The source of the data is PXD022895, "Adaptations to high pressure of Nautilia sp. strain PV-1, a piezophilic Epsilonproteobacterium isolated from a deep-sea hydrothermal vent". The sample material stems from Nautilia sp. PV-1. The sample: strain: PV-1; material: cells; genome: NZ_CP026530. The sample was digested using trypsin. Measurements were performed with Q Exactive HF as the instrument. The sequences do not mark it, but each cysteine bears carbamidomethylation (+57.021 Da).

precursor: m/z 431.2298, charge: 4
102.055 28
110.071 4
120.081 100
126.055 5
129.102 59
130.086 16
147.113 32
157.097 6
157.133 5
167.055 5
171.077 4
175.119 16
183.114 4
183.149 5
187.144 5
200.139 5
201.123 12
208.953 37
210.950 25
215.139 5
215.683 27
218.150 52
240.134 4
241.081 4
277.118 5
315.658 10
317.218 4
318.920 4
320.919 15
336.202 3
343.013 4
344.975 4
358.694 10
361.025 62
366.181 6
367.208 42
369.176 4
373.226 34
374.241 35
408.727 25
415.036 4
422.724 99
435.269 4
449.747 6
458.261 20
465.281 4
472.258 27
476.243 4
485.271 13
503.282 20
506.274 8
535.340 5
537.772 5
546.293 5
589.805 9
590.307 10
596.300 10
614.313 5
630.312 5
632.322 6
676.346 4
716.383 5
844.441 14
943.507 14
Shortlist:
* ITHLHNQVFEEGVAK, probability 99%
Molecular formula: C77H120N22O23
Calculated mass: 1720.8897 Da
Error: +0.2 ppm
Intensity explained: 56%
Bonds covered: 11 of 14
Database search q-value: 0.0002
Protein: Fumarate reductase iron-sulfur subunit (NAMH_1052, B9L9Z3)
Neutral mass: 1720.890 Da
Residues whose order the peaks leave open: I1-T2, H3-L4, H5-N6
Assignments: 120.081 imm(F); 422.724 b7^2; 129.102 y1-H2O; 218.150 y2; 374.241 y4; 147.113 y1; 102.055 imm(E); 472.258 b8^2; 503.282 y5; 130.086 y1-NH3; 943.507 b8; 844.441 b7; 485.271 y5-H2O; 201.123 y2-NH3; 358.694 b6^2; 632.322 y6; 157.097 int. GV; 200.139 y2-H2O; 614.313 y6-H2O; 277.118 int. FE; 716.383 b6; 215.139 b2; 187.144 a2; 317.218 y3; 110.071 imm(H); 465.281 b4